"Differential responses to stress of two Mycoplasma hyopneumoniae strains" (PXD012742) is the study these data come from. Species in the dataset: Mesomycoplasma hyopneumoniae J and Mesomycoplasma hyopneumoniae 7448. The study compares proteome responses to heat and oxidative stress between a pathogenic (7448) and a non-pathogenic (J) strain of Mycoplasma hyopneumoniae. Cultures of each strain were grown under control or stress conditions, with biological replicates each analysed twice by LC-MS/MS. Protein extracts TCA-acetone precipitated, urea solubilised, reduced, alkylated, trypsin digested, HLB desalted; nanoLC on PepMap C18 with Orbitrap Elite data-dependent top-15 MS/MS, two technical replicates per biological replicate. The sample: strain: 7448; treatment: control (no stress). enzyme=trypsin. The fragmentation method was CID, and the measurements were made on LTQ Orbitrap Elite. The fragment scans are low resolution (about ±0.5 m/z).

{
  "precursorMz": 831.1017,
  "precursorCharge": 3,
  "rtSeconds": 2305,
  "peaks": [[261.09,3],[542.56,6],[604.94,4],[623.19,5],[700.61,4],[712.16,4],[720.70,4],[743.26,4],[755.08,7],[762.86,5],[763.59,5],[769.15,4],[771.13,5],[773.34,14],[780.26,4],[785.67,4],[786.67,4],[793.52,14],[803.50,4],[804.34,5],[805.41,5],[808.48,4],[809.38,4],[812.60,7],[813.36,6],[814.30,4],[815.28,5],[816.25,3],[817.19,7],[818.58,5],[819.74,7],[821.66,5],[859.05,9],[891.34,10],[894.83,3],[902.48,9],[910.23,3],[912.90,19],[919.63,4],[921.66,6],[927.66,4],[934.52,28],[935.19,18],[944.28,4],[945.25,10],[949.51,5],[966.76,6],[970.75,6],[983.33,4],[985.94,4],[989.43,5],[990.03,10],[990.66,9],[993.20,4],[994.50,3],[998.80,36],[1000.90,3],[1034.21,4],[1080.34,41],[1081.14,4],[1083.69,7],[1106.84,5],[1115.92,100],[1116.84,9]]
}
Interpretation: LFAYQSDENIILPEDPEKELK
Confidence in the match: 0.99
Also possible: none close
PTMs: none | Molecular formula: C113H175N25O38 | Error: +12.1 ppm | Explained intensity: 42% | Backbone bonds with an ion: 6 of 20 | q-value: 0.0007 | Protein: Small ribosomal subunit protein uS2 (rpsB, Q4AAW8) | Precursor neutral mass: 2490.283 Da | Residues the ladder does not order: D7-K21
Peak assignments:
261.09	b2
623.19	b5
793.52	y20+++
891.34	y15++
935.19	y16++
990.03	y17-H2O++
998.80	y17++
1080.34	y18++
1115.92	y19++